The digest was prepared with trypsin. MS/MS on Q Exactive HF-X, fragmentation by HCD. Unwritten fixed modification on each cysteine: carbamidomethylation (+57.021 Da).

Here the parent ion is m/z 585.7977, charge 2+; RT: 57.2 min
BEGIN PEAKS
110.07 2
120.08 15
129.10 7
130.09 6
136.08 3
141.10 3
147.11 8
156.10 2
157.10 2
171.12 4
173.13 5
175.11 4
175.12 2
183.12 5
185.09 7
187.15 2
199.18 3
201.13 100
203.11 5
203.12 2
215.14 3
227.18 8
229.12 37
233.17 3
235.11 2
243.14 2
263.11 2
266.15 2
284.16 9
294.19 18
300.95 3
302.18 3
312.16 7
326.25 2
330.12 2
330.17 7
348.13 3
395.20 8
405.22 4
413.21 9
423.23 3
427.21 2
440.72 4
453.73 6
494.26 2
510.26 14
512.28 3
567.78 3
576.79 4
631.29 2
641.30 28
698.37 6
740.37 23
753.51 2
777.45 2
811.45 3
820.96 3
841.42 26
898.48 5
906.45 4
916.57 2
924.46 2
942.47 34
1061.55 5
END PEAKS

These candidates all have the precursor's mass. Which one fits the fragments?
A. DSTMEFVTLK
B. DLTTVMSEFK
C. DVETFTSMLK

The peptide is DLTTVMSEFK (B). Matched b and y ions per candidate: 1 for A, 10 for B and 1 for C.

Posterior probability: 99%
Fragment ions: y1 = 147.11; y2 = 294.19; y3 = 423.23; y4 = 510.26; y5 = 641.30; y6 = 740.37; y7 = 841.42; y8 = 942.47; b2 = 229.12; b3 = 330.17; y1-H2O = 129.10; y1-NH3 = 130.09; y3-H2O = 405.22; y8-H2O = 924.46; b3-H2O = 312.16; b4-H2O = 413.21; b5-H2O = 512.28; a2 = 201.13; a3 = 302.18; p-H2O++ = 576.79; int(TT-H2O) = 185.09; int(LT-CO) = 187.15; int(TT) = 203.11; int(LT) = 215.14; int(MSE-H2O) = 330.12; int(MSE) = 348.13; immonium F = 120.08